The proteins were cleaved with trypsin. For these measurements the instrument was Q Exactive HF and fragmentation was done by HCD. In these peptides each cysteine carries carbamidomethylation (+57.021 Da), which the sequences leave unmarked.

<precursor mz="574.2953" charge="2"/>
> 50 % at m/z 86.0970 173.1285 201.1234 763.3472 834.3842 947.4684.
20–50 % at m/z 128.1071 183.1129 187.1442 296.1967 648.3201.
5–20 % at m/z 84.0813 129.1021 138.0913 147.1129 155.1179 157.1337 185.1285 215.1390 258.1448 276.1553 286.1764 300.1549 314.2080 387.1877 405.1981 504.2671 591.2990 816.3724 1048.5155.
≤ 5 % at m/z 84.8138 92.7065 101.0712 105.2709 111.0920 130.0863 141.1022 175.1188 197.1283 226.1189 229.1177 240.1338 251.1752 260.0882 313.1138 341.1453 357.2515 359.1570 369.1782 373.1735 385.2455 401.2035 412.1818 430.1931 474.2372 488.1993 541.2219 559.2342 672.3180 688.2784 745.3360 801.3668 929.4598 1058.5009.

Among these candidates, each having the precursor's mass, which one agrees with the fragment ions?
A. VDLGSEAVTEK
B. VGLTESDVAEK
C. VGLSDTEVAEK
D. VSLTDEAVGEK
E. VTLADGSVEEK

Answer: E
Matching b and y ions: 4 for A, 4 for B, 3 for C, 3 for D and 14 for E.

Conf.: almost certain, 99%
Peak labels: 84.0813 -> immonium K-NH3 | 86.0970 -> immonium L/I | 129.1021 -> y(1)-H2O | 130.0863 -> y(1)-NH3 | 147.1129 -> y(1) | 157.1337 -> int(LA-CO) | 173.1285 -> a(2) | 183.1129 -> b(2)-H2O | 185.1285 -> int(LA) | 187.1442 -> int(TL-CO) | 197.1283 -> int(TL-H2O) | 201.1234 -> b(2) | 215.1390 -> int(TL) | 229.1177 -> int(VE) | 258.1448 -> y(2)-H2O | 260.0882 -> int(DGS) | 276.1553 -> y(2) | 286.1764 -> int(TLA) | 296.1967 -> b(3)-H2O | 300.1549 -> int(LAD) | 314.2080 -> b(3) | 357.2515 -> a(4) | 359.1570 -> int(DGSV) | 373.1735 -> y(7)-H2O 2+ | 385.2455 -> b(4) | 387.1877 -> y(3)-H2O | 401.2035 -> int(TLAD) | 405.1981 -> y(3) | 474.2372 -> y(9) 2+ | 504.2671 -> y(4) | 591.2990 -> y(5) | 648.3201 -> y(6) | 745.3360 -> y(7)-H2O | 763.3472 -> y(7) | 816.3724 -> y(8)-H2O | 834.3842 -> y(8) | 929.4598 -> y(9)-H2O | 947.4684 -> y(9) | 1048.5155 -> y(10)